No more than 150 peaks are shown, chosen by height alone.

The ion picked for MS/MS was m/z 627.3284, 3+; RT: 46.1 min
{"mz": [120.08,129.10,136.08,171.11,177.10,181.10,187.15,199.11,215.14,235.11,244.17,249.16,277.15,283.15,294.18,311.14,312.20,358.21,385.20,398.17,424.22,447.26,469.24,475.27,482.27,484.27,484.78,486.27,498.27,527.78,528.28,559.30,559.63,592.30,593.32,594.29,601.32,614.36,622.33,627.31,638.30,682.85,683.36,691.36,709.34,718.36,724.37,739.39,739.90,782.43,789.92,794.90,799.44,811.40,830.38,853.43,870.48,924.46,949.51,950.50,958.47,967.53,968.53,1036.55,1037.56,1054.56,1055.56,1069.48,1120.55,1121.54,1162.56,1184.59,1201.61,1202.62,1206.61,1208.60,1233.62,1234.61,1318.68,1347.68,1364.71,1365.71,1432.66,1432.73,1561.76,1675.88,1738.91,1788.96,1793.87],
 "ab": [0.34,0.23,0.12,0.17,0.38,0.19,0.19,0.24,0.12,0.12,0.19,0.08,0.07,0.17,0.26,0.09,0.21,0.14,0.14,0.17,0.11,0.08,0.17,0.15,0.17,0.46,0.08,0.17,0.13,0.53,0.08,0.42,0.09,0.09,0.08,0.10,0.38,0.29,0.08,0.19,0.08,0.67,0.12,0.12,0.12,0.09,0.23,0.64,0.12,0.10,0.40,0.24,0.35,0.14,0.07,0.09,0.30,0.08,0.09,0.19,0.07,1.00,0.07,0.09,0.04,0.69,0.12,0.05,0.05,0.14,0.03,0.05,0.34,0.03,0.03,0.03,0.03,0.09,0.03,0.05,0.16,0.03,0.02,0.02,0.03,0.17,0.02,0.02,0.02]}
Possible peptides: {"GFPTIYFSPAGQKQNPK": "confident"}
PTMs: none
Elemental formula: C88H130N22O24
Calculated monoisotopic mass: 1878.9628 Da
Error: +0.3 ppm
Explained intensity: 72%
Bond coverage: 13 of 16
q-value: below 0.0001
Neutral mass: 1878.963 Da
Peak labels: y9 = 967.53 | y10 = 1054.56 | y12++ = 682.85 | y13++ = 739.39 | y10++ = 527.78 | y9++ = 484.27 | y15+++ = 559.30 | y14++ = 789.92 | a2 = 177.10 | y11++ = 601.32 | y7 = 799.44 | imm F = 120.08 | y11 = 1201.61 | y8 = 870.48 | y5 = 614.36 | internal-PT = 199.11 | y1-H2O = 129.10 | y2 = 244.17 | internal-TI-CO = 187.15 | internal-PT-H2O = 181.10 | y9-NH3 = 950.50 | y15 = 1675.88 | internal-PT-CO = 171.11 | y4-NH3 = 469.24 | y4 = 486.27 | y12 = 1364.71 | y3 = 358.21 | b5-H2O = 498.27 | internal-TI = 215.14 | y12++ iso1 = 683.36 | y13++ iso1 = 739.90 | y10 iso1 = 1055.56 | y7-NH3 = 782.43 | y10-H2O = 1036.55 | y11-H2O++ = 592.30 | y15+++ iso1 = 559.63 | internal-YF = 311.14 | y10++ iso1 = 528.28 | y9++ iso1 = 484.78 | internal-PTIYF = 622.33 | y9 iso1 = 968.53 | b11-H2O = 1120.55 | y11-NH3 = 1184.59 | y12-NH3 = 1347.68 | y10-H2O iso1 = 1037.56 | y11 iso1 = 1202.62 | y12 iso1 = 1365.71

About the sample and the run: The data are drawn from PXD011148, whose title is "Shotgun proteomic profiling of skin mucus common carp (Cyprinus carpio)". This sample is of Cyprinus carpio origin. Experimental condition: material: skin mucus; treatment: non-exposed control; group: non-exposed control. Protease used: trypsin. Instrument for these spectra: TripleTOF 5600.